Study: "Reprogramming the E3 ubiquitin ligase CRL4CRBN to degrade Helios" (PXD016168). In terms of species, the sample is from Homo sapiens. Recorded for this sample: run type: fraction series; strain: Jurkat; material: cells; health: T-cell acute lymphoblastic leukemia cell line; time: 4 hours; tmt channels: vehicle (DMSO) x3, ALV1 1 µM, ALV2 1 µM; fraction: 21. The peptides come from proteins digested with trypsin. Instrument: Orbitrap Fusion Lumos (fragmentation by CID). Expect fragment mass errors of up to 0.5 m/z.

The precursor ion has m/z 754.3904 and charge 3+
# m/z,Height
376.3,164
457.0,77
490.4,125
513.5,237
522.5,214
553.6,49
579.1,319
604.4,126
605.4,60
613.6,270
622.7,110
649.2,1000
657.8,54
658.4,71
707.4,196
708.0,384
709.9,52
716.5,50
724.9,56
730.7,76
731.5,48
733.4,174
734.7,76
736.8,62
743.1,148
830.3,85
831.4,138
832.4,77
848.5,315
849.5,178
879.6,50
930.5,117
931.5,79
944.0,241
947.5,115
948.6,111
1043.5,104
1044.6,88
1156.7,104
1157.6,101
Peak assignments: y1 (376.3) | y2 (490.4) | y3 (604.4) | y4 (733.4) | y5 (848.5) | y6 (947.5) | y8^2 (553.6) | y11^2 (709.9) | b7 (1043.5) | b7^2 (522.5) | b8 (1156.7) | b8^2 (579.1) | b9^2 (622.7) | b11^2 (707.4) | y4-17 (716.5) | y5-17 (831.4) | b9-18^2 (613.6) | b10-18^2 (649.2) | b6 or y6-17 (930.5) | y3 M+1 (605.4) | y5-17 M+1 (832.4) | y5 M+1 (849.5) | b7 M+1 (1044.6)
What it could be:
* (tmt)-EEPEESIISAVDENNK(tmt) - 99%
Theoretical neutral mass: 2260.1476 Da; Share of listed intensity explained: 68%; Protein match: Probable JmjC domain-containing histone demethylation protein 2C (JMJD1C, Q15652); Observed mass: 2260.149 Da; Order taken from the database: E1-E5, S6-I7